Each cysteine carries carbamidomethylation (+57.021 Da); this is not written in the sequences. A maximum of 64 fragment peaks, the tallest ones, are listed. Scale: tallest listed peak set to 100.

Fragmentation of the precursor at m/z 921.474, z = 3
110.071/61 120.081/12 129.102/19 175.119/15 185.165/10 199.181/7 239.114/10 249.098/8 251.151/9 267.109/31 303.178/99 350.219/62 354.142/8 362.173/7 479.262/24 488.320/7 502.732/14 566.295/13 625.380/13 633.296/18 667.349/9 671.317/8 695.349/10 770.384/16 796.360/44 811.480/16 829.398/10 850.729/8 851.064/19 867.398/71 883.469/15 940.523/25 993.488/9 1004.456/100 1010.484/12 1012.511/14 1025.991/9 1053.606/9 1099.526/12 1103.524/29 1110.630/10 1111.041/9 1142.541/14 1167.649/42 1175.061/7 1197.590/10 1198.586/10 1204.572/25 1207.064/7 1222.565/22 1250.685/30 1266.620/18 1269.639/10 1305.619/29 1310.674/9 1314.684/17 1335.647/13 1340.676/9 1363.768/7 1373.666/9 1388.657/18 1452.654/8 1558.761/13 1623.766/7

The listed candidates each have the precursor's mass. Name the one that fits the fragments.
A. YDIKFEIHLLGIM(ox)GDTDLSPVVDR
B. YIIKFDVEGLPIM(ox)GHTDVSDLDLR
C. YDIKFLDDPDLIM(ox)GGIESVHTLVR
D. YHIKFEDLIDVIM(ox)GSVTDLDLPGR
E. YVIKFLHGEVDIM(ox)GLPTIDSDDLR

Choose C, YDIKFLDDPDLIM(ox)GGIESVHTLVR. Matches (b and y ions) = 3 for A, 1 for B, 13 for C, 6 for D and 2 for E.

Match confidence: 0.99
Ion assignments:
y1: 175.119
y4: 488.320
y5: 625.380
y7: 811.480
y8: 940.523
y9: 1053.606
y10: 1110.630
y11: 1167.649
y12: 1314.684
b5: 667.349
b8: 1010.484
b10: 1222.565
b11: 1335.647
y12-64: 1250.685
y13-64: 1363.768
H immonium: 110.071
F immonium: 120.081